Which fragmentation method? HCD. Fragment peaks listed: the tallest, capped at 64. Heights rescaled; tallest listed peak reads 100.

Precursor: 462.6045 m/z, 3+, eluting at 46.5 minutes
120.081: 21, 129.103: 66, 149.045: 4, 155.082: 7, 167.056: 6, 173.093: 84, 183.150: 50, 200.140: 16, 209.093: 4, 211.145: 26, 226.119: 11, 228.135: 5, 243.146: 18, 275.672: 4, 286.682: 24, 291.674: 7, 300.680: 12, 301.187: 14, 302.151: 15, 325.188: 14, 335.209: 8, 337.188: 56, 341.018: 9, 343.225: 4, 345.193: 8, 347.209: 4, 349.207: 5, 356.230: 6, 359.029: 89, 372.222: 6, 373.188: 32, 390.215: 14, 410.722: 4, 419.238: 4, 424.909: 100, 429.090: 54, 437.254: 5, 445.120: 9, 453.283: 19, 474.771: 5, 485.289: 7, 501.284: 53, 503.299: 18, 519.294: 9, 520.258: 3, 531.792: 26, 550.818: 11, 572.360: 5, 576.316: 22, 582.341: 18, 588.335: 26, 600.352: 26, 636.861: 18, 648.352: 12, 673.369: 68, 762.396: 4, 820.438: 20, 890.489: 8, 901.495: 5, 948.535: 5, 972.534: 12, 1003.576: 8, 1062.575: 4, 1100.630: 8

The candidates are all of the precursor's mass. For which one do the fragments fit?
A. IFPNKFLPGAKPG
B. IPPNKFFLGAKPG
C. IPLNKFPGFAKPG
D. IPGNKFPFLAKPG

IPLNKFPGFAKPG, option C.

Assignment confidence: high
Peak annotations: 424.909 -> y12^3 | 173.093 -> y2 | 673.369 -> y7 | 337.188 -> y7^2 | 501.284 -> PGFAK internal | 183.150 -> a2 | 373.188 -> PGFA internal | 600.352 -> PLNKF internal | 588.335 -> y11^2 | 211.145 -> b2 | 531.792 -> y10^2 | 576.316 -> y6 | 120.081 -> immonium F | 820.438 -> y8 | 453.283 -> PLNK internal | 503.299 -> LNKF internal | 636.861 -> y12^2 | 302.151 -> FPG internal | 301.187 -> y3 | 325.188 -> PLN internal | 390.215 -> NKF internal | 519.294 -> y5 | 155.082 -> y2-18 | 356.230 -> LNK internal | 372.222 -> y4 | 948.535 -> y9 | 474.771 -> y9^2 | 1062.575 -> y10 | 347.209 -> FAK internal | 410.722 -> y8^2